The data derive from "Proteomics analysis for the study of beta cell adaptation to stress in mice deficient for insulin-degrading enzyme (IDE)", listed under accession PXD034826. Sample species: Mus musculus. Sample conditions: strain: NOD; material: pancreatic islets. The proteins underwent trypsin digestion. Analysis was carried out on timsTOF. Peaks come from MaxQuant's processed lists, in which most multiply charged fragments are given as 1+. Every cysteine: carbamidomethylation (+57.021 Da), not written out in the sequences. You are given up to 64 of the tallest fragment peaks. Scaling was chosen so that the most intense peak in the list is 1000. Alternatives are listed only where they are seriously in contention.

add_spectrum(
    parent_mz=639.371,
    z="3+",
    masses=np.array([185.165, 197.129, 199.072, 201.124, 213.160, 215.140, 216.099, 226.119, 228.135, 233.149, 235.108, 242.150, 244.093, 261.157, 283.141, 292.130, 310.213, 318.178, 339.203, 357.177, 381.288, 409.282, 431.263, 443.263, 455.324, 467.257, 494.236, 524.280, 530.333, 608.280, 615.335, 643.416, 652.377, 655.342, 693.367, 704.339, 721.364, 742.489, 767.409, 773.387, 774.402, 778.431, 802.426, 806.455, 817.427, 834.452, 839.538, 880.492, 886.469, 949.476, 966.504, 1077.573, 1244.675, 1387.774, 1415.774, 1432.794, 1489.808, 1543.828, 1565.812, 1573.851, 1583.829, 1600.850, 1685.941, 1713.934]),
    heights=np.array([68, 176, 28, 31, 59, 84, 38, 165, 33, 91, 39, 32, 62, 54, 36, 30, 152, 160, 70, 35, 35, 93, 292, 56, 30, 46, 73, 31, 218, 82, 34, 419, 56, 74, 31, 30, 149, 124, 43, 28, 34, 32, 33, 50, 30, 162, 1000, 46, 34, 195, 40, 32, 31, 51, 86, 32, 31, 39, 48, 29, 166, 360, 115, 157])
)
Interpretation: VPPVIVLENQGLQWVPK (0.45)
Precursor neutral mass: 1915.091 Da
Assigned peaks: b2 = 197.129 | b13 = 1387.774 | b14 = 1573.851